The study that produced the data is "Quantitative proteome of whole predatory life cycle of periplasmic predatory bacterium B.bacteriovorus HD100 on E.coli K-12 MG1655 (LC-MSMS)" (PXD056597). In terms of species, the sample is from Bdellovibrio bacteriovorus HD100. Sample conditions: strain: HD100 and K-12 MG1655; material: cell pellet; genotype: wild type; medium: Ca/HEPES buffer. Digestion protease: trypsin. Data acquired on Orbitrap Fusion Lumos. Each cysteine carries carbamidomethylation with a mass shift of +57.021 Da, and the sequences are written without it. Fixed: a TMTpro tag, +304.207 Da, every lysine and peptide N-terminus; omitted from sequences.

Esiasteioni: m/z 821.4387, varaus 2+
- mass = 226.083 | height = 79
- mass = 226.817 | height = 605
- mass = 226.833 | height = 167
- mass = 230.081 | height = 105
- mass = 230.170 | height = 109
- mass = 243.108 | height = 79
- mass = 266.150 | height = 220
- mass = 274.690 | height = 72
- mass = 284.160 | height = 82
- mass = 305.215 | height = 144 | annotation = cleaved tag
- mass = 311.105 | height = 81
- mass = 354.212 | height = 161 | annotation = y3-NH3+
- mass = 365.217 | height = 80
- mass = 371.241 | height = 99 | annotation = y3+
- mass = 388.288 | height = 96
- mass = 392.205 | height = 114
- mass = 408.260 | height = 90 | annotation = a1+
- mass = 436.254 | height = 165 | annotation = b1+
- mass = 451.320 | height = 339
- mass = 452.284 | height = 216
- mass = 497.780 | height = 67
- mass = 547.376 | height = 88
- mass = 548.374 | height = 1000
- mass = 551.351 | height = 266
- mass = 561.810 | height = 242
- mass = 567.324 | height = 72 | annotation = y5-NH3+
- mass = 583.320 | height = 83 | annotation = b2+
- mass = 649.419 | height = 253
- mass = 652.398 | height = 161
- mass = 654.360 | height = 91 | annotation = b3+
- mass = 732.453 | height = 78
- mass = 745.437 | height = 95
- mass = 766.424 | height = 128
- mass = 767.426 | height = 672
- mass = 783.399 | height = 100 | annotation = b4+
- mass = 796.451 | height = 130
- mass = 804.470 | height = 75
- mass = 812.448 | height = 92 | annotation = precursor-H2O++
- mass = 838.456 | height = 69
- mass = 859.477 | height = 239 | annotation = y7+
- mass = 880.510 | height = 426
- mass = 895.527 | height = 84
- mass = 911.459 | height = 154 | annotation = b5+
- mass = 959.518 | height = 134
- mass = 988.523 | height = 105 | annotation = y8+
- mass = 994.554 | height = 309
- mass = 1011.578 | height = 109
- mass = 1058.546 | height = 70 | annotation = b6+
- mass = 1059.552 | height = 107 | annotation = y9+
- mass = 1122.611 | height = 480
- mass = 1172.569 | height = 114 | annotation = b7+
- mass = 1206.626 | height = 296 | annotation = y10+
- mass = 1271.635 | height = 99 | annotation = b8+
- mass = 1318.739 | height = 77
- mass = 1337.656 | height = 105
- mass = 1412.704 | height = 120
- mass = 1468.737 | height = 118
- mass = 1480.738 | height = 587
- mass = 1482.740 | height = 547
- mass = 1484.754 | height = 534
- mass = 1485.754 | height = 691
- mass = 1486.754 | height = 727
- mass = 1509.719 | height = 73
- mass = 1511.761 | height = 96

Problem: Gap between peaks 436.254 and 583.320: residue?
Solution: The spacing comes out at 147.066. That corresponds to phenylalanine (F), residue mass 147.068.

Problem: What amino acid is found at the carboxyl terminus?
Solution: R (arginine).

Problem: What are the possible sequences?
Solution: MFAEQFNVPVR (99%)
Further peaks fit a co-eluting peptide: FVTDLNQPVSVYM(ox)TPK/3 at m/z 821.79, with y1+ 451.320, y2+ 548.374, b2+ 551.351, y3+ 649.419, b3+ 652.398, b4+ 767.426, y4+ 796.451, b5+ 880.510, y5+ 959.518, b6+ 994.554, b7+ 1122.611, b9+ 1318.739